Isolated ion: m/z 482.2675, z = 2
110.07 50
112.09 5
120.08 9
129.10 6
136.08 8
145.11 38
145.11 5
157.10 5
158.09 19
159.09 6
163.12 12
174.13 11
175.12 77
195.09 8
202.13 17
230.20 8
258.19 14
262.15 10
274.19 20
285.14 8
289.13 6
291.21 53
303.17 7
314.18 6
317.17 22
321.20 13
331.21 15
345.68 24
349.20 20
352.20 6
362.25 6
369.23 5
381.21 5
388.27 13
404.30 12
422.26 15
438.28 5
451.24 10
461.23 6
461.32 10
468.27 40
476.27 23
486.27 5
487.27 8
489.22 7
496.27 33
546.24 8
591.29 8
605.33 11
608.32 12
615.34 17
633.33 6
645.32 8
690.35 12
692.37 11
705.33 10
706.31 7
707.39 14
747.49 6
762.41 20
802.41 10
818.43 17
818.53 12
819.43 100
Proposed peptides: {"[+144.1021]-GFFHGVR": "almost certain"}
Modified residues: an iTRAQ 4-plex tag on the N-terminus
Error: -0.4 ppm
Bonds covered: 6 of 6
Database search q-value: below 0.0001
Protein match: Tricarboxylate transport protein, mitochondrial (Slc25a1, Q8JZU2)
Protein positions: 163-169
Taxon: Mus musculus
Precursor neutral mass: 962.520 Da
Order not fixed by the main ion series: none
What each peak is: 175.12 = y1; 274.19 = y2; 331.21 = y3; 468.27 = y4; 615.34 = y5; 762.41 = y6; 202.13 = b1; 349.20 = b2; 496.27 = b3; 633.33 = b4; 317.17 = b4^2; 690.35 = b5; 345.68 = b5^2; 158.09 = y1-17; 314.18 = y3-17; 451.24 = y4-17; 174.13 = a1; 321.20 = a2; 605.33 = a4; 129.10 = int(GV-28); 157.10 = int(GV); 195.09 = int(HG); 285.14 = int(FH); 489.22 = int(FFHG); 110.07 = Imm-H; 112.09 = Imm-R-17; 120.08 = Imm-F; 145.11 = whole tag

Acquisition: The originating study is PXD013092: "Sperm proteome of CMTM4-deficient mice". Species of origin: Mus musculus. The sample: material: sperm; itraq mix: Cmtm4 knockout and wild type. Digestion was done with trypsin. Instrument of acquisition: Q Exactive.